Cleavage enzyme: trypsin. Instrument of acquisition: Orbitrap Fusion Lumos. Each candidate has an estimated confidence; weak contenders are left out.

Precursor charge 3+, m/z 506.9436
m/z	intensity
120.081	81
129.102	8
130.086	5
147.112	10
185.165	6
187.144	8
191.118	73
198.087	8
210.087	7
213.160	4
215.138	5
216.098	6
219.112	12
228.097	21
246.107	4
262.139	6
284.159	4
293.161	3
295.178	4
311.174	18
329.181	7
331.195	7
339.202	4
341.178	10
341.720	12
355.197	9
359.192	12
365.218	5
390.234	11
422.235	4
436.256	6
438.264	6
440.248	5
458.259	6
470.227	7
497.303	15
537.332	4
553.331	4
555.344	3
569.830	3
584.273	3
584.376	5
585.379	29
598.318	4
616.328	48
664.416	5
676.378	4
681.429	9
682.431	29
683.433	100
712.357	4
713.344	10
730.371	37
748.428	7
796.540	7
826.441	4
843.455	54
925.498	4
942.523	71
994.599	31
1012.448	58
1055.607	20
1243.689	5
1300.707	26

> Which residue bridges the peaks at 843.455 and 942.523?
Gap of 99.068 observed, consistent with residue mass 99.068 for valine (V).

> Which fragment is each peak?
147.11 y1; 262.14 y2; 390.23 y3; 616.33 y5; 730.37 y6; 843.46 y7; 422.24 y7++; 942.52 y8; 1055.61 y9; 1243.69 y11; 1300.71 y12; 219.11 b2; 129.10 y1-H2O; 130.09 y1-NH3; 598.32 y5-H2O; 712.36 y6-H2O; 713.34 y6-NH3; 925.50 y8-NH3; 569.83 y10-H2O++; 191.12 a2; 185.17 internal-IV-CO; 187.14 internal-TI-CO; 213.16 internal-IV; 215.14 internal-TI; 228.10 internal-GST-H2O; 246.11 internal-GST; 355.20 internal-PEK; 359.19 internal-GSTI; 470.23 internal-PEKD; 120.08 imm. F

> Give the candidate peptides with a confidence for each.
AFGSTIVINPEKDK
Match confidence: very high, 99%